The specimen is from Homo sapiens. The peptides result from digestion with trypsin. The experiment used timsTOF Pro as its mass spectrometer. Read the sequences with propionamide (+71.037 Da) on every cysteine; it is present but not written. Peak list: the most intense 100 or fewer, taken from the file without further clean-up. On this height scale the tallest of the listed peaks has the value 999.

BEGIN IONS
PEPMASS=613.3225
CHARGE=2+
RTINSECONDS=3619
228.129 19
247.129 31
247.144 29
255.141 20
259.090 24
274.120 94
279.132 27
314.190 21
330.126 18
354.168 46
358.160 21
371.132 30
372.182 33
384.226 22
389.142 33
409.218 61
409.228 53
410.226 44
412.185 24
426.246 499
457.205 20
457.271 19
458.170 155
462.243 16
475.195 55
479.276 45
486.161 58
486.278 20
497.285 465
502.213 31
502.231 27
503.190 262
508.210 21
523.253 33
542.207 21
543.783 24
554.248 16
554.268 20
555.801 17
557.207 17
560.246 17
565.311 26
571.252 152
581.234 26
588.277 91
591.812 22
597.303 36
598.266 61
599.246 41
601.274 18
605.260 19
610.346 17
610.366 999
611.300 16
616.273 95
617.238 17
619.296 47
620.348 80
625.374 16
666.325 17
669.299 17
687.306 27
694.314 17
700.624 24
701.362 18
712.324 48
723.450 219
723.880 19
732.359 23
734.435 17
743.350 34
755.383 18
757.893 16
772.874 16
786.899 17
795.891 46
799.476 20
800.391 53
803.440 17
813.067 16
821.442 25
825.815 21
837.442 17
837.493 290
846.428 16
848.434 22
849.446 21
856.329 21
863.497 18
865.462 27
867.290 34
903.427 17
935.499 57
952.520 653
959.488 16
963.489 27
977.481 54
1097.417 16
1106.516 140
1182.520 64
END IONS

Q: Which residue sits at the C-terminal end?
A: R, that is, arginine.

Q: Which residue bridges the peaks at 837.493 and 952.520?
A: Subtraction gives 115.027, which matches the residue mass of aspartate (D) (115.027).

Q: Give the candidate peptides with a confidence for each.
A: SWDNILAPGPR
Reliability: secure, 99%

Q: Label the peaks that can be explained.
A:
m/z 255.141: y2-NH3
m/z 274.120: b2
m/z 371.132: b3-H2O
m/z 389.142: b3
m/z 409.218: y4-NH3
m/z 426.246: y4
m/z 475.195: a4
m/z 486.161: b4-NH3
m/z 497.285: y5
m/z 503.190: b4
m/z 588.277: a5
m/z 598.266: b5-H2O
m/z 599.246: b5-NH3
m/z 610.366: y6
m/z 616.273: b5
m/z 712.324: b6-NH3
m/z 723.450: y7
m/z 800.391: b7
m/z 837.493: y8
m/z 935.499: y9-NH3
m/z 952.520: y9

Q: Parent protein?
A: Apical junction component 1 homolog (AJM1, C9J069), residues 448 to 458.

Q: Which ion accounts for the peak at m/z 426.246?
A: m/z 426.246 is due to y4, that is, the last 4 residues (PGPR), charge 1+.